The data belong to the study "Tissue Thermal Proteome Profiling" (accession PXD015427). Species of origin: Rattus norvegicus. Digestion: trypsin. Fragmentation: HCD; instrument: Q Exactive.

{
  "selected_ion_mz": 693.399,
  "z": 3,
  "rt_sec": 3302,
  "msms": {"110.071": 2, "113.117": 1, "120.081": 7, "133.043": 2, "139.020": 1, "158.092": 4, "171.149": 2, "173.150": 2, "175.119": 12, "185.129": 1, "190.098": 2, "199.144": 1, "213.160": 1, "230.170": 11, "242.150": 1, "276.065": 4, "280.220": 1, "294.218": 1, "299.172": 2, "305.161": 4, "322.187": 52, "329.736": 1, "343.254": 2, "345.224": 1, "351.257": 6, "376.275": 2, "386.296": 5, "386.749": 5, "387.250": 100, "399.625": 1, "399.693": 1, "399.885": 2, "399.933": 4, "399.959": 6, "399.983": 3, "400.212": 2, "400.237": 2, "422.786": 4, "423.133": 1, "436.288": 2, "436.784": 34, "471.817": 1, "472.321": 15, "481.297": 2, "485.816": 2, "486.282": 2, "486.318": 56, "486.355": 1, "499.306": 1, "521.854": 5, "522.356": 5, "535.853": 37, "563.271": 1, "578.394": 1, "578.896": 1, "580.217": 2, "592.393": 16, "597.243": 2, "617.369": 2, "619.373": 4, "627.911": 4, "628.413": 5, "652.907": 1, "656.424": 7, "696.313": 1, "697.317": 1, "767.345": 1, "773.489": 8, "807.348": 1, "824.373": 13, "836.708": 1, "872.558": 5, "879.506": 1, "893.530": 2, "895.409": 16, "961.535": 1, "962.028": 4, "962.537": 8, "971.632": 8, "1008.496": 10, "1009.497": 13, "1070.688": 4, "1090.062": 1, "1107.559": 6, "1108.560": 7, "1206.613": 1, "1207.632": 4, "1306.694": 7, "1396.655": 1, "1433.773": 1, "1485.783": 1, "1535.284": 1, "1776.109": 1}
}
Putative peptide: (tmt)-K(tmt)ADVVVLAGAVC(cam)DFR
Conf.: 99%
Modified residues: a TMT 6/10/11-plex tag on the N-terminus, a TMT 6/10/11-plex tag on K1 and carbamidomethylation on C12 | Formula: C87[13C]8H158N22[15N]2O25S | Share of listed intensity explained: 74% | Bond coverage: 13 of 14 | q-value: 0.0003 | From protein: 2-hydroxyacyl-CoA lyase 2 (Ilvbl, A6K931) | Location: 383-397 | Precursor neutral mass: 2077.175 Da | Residues whose order the peaks leave open: C12-D13
Assignments: [(387.250, "b3++"), (486.318, "b5++"), (322.187, "y2"), (535.853, "b6++"), (436.784, "b4++"), (592.393, "b7++"), (895.409, "y8"), (824.373, "y7"), (175.119, "y1"), (230.170, "intact tag"), (1008.496, "y9"), (773.489, "b3"), (971.632, "b5"), (1108.560, "y10 isotope"), (656.424, "b9++"), (120.081, "Imm-F"), (1107.559, "y10"), (628.413, "b8++ isotope"), (872.558, "b4"), (627.911, "b8++"), (1070.688, "b6"), (305.161, "y2-NH3"), (276.065, "internal-C(cam)D"), (158.092, "y1-NH3"), (171.149, "internal-VV-CO"), (597.243, "y4"), (580.217, "y4-NH3"), (299.172, "internal-AGAV"), (133.043, "Imm-C(cam)"), (423.133, "internal-C(cam)DF"), (696.313, "y5"), (294.218, "b1++"), (213.160, "internal-VL"), (329.736, "b2++"), (199.144, "internal-VV"), (185.129, "internal-LA"), (807.348, "y7-NH3"), (242.150, "internal-LAG"), (767.345, "y6")]